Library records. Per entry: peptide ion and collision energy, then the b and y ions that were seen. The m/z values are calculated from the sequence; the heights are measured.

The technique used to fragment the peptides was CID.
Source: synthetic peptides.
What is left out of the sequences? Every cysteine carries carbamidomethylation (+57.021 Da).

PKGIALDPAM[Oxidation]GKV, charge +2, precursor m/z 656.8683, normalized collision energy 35
226.155 60 b2
283.176 20 b3
303.203 20 y3
396.261 100 b4
423.723 20 y8^2
450.238 30 y4
467.298 100 b5
505.771 10 b10^2
521.275 30 y5
534.281 30 b11^2
544.294 10 y11^2
580.382 230 b6
598.329 300 b12^2
608.342 130 y12^2
618.328 999 y6
695.409 989 b7
733.355 150 y7
846.439 110 y8
863.499 40 b9
917.476 230 y9
1010.534 50 b10
1030.560 30 y10
1067.555 30 b11
1087.582 280 y11

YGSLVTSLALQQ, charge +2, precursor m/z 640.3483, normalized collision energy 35
275.135 440 y2
308.124 20 b3
388.219 529 y3
421.208 40 b4
459.256 999 y4
520.277 609 b5
572.340 220 y5
621.324 450 b6
659.372 420 y6
708.356 130 b7
760.420 999 y7
821.440 859 b8
859.488 100 y8
892.477 719 b9
972.572 20 y9
1005.562 819 b10
1116.626 70 y11
1133.620 789 b11

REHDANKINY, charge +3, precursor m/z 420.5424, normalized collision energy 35
182.081 253 y1
212.109 218 b3^2
269.155 999 y4^2
286.151 138 b2
296.124 126 y2
305.141 505 b5^2
361.695 126 y6^2
409.208 678 y3
423.210 23 b3
426.210 92 b7^2
482.752 425 b8^2
487.738 69 y8^2
537.303 57 y4
538.237 138 b4
539.773 769 b9^2
609.274 46 b5
651.346 310 y5
722.383 184 y6
723.317 126 b6
837.410 69 y7
851.412 11 b7

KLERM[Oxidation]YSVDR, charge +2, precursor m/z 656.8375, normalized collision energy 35
290.146 20 y2
371.229 40 b3
389.214 20 y3
462.734 20 b7^2
471.727 300 y7^2
476.246 40 y4
512.268 20 b8^2
527.330 120 b4
536.248 30 y8^2
569.782 50 b9^2
592.790 40 y9^2
639.310 250 y5
674.365 30 b5
786.345 60 y6
837.429 20 b6
924.461 20 b7
942.446 20 y7
1023.529 40 b8
1138.556 999 b9

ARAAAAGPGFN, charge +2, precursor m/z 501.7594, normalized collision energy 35
228.146 20 b2
280.129 20 y2
285.161 10 b7^2
333.688 20 b8^2
370.220 100 b4
434.203 170 y4
435.733 999 b10^2
441.257 220 b5
491.225 130 y5
512.294 470 b6
562.262 100 y6
569.315 410 b7
633.299 60 y7
666.368 20 b8
723.390 150 b9
775.373 30 y9
870.458 110 b10

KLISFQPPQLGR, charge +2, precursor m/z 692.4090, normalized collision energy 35
232.140 10 y2
242.186 20 b2
345.224 20 y3
355.270 60 b3
442.302 30 b4
456.271 20 b8^2
570.336 60 y5
571.819 50 y10^2
589.371 120 b5
628.362 20 y11^2
667.389 999 y6
717.429 300 b6
795.447 180 y7
814.482 20 b7
942.516 130 y8
1029.548 300 y9
1039.594 10 b9
1142.632 180 y10
1152.678 20 b10
1209.699 10 b11
1255.716 50 y11

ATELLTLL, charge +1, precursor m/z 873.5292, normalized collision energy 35
415.219 22 b4
528.303 178 b5
629.350 311 b6
742.435 999 b7

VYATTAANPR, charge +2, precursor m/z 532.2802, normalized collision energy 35
175.119 111 y1
263.139 355 b2
272.172 411 y2
315.172 11 y6^2
334.176 200 b3
386.215 444 y3
401.214 122 y8^2
435.224 311 b4
457.252 688 y4
482.746 222 y9^2
528.289 100 y5
607.309 344 b6
629.337 511 y6
678.346 222 b7
730.384 466 y7
792.389 222 b8
801.421 999 y8
889.441 33 b9
964.485 67 y9

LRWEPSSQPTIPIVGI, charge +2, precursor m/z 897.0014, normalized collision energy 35
288.192 20 y3
498.329 440 y5
585.314 80 b4
611.413 20 y6
648.341 40 b11^2
696.867 40 b12^2
753.409 110 b13^2
769.399 10 b6
802.943 350 b14^2
809.513 210 y8
831.454 70 b15^2
840.459 20 y15^2
856.431 30 b7
937.572 20 y9
984.490 320 b8
1182.590 40 b10
1208.688 70 y12
1295.674 999 b11
1505.811 60 b13